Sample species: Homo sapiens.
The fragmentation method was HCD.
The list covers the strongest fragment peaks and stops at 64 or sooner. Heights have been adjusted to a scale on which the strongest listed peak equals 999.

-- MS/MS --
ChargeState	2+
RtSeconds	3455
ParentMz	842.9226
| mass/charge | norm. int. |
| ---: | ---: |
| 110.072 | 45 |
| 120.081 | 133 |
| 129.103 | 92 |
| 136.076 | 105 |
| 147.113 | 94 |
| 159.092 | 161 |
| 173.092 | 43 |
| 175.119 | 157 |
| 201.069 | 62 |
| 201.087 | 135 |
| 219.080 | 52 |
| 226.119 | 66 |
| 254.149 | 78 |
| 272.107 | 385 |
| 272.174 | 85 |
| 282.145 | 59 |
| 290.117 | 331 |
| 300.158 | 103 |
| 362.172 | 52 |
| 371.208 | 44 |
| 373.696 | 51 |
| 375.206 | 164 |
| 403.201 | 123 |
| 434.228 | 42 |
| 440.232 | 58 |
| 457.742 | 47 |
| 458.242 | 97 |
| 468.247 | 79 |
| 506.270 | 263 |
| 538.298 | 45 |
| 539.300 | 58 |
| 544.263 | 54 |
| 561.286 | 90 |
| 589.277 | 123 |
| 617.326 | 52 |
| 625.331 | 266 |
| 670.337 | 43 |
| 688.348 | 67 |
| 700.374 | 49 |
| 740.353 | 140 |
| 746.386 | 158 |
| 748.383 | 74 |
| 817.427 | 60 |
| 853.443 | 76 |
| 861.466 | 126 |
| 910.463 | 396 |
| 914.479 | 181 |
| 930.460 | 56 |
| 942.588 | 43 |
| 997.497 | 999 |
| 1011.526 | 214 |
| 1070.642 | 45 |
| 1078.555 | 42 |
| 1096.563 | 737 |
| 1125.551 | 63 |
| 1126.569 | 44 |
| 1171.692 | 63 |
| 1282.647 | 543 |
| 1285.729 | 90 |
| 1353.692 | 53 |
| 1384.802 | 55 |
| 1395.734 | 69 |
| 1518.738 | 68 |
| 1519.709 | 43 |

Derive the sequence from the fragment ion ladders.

Precursor m/z 842.9226 at 2+ works out to 1683.831 Da neutral mass.

The y series is read from the C-terminus and starts from water plus a proton (19.018):
y1 175.119: +156.101 = R
y 538.298: +363.179 = a gap (residues unknown)
y 625.331: +87.033 = S
y 740.353: +115.022 = D
y 853.443: +113.090 = L/I
y 910.463: +57.020 = G
y 997.497: +87.034 = S
y 1096.563: +99.066 = V
y 1282.647: +186.084 = W
y 1395.734: +113.087 = L/I
From the last y ion to the whole peptide (MH+): 289.10 = a gap (residues unknown)

Here is the b series, read from the N-terminus and starting from a proton (1.007):
b2 219.080: +218.073 = a gap (could be A + M(+15.99), or M + S, in either order)
b3 290.117: +71.037 = A
b4 403.201: +113.084 = L/I
b5 589.277: +186.076 = W
b6 688.348: +99.071 = V

The steps fix {218.073}ALWVSGLDS{363.179}R, where a mass stands for residues that they leave open. Each L may be isoleucine.

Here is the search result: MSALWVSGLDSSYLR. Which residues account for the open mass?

- MS: calculated 218.073, observed 218.073
- SYL: calculated 363.179, observed 363.179
Its calculated mass is 1683.829 Da, and the precursor gives 1683.831.

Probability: 99%
Identified fragments: 997.497 is y9, 1096.563 is y10, 1282.647 is y11, 910.463 is y8, 272.107 is b3-H2O, 290.117 is b3, 625.331 is y5, 375.206 is a4, 159.092 is imm. W, 175.119 is y1, 740.353 is y6, 589.277 is b5, 403.201 is b4, 136.076 is imm. Y, 458.242 is int. SALW, 561.286 is a5, 853.443 is y7, 1395.734 is y12, 688.348 is b6, 201.069 is b2-H2O, 219.080 is b2, 538.298 is y4, 371.208 is int. ALW, 670.337 is b6-H2O, 1078.555 is y10-H2O